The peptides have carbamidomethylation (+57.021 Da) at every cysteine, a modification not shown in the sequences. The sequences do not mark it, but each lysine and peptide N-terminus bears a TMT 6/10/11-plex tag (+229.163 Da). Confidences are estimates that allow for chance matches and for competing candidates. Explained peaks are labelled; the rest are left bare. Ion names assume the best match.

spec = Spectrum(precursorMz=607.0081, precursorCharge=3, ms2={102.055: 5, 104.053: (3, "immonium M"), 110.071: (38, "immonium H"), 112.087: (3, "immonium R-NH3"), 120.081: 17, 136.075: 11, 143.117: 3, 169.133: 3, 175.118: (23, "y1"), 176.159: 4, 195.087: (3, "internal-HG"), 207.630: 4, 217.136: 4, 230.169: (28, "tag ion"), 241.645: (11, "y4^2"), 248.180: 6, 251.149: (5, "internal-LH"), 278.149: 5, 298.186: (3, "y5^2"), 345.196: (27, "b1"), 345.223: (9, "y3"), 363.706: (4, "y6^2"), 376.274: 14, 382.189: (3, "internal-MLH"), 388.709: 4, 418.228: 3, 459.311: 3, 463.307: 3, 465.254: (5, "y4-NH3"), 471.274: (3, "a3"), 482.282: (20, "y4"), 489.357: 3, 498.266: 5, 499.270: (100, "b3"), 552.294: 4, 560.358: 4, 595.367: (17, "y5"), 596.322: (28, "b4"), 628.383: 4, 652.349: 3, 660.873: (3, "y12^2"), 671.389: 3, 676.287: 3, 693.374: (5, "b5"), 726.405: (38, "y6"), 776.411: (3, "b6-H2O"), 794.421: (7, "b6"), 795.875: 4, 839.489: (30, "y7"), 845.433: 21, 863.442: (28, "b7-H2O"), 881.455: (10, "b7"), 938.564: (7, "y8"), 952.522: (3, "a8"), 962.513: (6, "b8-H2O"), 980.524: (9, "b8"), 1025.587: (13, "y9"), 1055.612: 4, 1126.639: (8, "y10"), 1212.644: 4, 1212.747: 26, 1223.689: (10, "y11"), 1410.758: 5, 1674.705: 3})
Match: DPGPPTSVIMLHGLR (high)
Modifications: only the fixed ones | Calculated mass: 1818.0025 Da | Mass error: -0.0 ppm | Explained intensity: 74% | Bond coverage: 12 of 14 | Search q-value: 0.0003 | Source protein: RNA-binding protein 5 (NEMVEDRAFT_v1g238865, A7RK53) | Precursor neutral mass: 1818.002 Da | Residues the ladder does not order: P2-G3, G13-L14

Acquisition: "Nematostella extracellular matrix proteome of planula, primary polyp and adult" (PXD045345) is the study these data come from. The biological source of the sample is Nematostella vectensis. Conditions of this sample: material: decellularized mesoglea (extracellular matrix). Protein cleavage by trypsin. Recorded on Q Exactive.